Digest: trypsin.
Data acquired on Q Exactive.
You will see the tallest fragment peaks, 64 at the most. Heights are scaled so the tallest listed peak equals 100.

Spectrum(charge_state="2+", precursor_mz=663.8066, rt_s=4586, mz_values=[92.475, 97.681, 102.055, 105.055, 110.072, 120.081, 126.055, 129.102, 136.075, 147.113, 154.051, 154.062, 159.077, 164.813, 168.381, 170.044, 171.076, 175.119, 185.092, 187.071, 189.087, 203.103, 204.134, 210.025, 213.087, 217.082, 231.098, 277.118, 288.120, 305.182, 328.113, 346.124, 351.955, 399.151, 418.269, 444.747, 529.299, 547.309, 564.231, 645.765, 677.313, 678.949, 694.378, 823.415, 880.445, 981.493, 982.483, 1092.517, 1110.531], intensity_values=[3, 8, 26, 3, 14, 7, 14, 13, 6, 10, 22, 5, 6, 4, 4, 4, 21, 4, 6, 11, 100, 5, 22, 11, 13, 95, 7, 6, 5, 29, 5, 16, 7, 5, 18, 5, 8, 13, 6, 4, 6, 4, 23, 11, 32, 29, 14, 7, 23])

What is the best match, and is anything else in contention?
SEETGEFELTGK
Probability correct: 99%
Runners-up: -

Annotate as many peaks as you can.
{"y1 +K": 147.113, "y2 +G": 204.134, "y3 +T": 305.182, "y4 +L": 418.269, "y5 +E": 547.309, "y6 +F": 694.378, "y7 +E": 823.415, "y8 +G": 880.445, "y9 +T": 981.493, "y10 +E": 1110.531, "b2 +SE": 217.082, "b3 +E": 346.124, "y1-H2O": 129.102, "y5-H2O": 529.299, "y10-H2O": 1092.517, "b3-H2O": 328.113, "a2": 189.087, "internal-TG": 159.077, "internal-GE": 187.071, "internal-ET-CO": 203.103, "internal-ET-H2O": 213.087, "internal-ET": 231.098, "internal-EF": 277.118, "internal-ETG": 288.120, "imm. E": 102.055, "imm. F": 120.081}

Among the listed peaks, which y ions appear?
y1, y2, y3, y4, y5, y6, y7, y8, y9 and y10.